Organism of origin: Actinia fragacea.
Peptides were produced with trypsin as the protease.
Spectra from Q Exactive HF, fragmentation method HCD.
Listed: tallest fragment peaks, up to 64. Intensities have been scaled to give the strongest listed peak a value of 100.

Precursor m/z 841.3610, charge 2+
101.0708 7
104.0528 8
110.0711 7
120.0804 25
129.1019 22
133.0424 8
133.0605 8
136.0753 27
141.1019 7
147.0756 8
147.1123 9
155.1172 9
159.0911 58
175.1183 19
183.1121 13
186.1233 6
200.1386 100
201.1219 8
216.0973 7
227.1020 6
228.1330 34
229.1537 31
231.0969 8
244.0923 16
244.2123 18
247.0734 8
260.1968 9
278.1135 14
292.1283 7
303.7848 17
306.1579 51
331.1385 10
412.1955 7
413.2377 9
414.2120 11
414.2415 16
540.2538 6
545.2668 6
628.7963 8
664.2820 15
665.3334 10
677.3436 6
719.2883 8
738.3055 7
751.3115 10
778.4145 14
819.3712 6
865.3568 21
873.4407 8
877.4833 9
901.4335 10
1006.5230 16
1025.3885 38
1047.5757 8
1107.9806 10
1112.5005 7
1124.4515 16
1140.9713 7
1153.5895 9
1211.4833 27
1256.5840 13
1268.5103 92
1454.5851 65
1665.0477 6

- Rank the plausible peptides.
  NIWGSVC(cam)NSGWDMR (99%)

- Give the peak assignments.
    175.1183 y1
  306.1579 y2
  664.2820 y5
  751.3115 y6
  865.3568 y7
  1025.3885 y8
  1124.4515 y9
  1211.4833 y10
  1268.5103 y11
  1454.5851 y12
  228.1330 b2
  414.2120 b3
  719.2883 y12-NH3++
  540.2538 b5-H2O
  200.1386 a2
  247.0734 internal DM
  331.1385 internal WGS
  104.0528 immonium M
  133.0424 immonium C(cam)
  159.0911 immonium W

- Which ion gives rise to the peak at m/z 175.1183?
  The peak at m/z 175.1183 comes from y1, that is, the last residue (R), charge 1+.

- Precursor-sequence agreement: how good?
  The deviation from the calculated m/z of 841.3641 is -3.7 ppm.

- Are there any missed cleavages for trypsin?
  No, none.